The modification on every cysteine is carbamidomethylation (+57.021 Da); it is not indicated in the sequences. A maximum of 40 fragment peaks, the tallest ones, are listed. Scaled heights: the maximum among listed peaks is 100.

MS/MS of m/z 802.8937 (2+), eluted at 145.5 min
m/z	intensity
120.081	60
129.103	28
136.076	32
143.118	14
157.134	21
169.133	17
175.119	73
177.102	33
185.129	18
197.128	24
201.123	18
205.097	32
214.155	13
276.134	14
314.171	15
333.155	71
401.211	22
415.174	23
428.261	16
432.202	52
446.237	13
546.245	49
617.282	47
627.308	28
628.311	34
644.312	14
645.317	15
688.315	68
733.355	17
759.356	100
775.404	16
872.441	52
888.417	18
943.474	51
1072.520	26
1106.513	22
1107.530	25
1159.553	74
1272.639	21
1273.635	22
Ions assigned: y7 = 759.356, y11 = 1159.553, y1 = 175.119, b3 = 333.155, y6 = 688.315, Imm-F = 120.081, y3 = 432.202, y8 = 872.441, y9 = 943.474, y4 = 546.245, y5 = 617.282, y12-NH3++ = 628.311, a2 = 177.102, b2 = 205.097, y10 = 1072.520, y3-NH3 = 415.174, y12 iso1 = 1273.635, y12 = 1272.639, internal AI-CO = 157.134, internal AI = 185.129, internal IS = 201.123, b7 = 733.355, internal EAI = 314.171, internal FQ = 276.134, b4 = 446.237
Candidate sequences: {"GFQISEAIAAANPCR": 0.99}
Modified residues: only the fixed ones; Chemical formula: C68H109N21O22S; Calculated mass: 1603.7777 Da; Precursor neutral mass: 1603.773 Da

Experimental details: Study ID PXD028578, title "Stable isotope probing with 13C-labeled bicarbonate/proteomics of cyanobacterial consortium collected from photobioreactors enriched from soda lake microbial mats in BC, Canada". Sample details: organism: cyanobacterial consortium (Candidatus Phormidium alkaliphilum with heterotrophic bacteria); material: cell pellet; treatment: 13C-bicarbonate (2% 13C); setting: stirred photobioreactor, 16:8 h light:dark. Peptides were generated by digestion with trypsin. MS/MS on Q Exactive, fragmentation by HCD.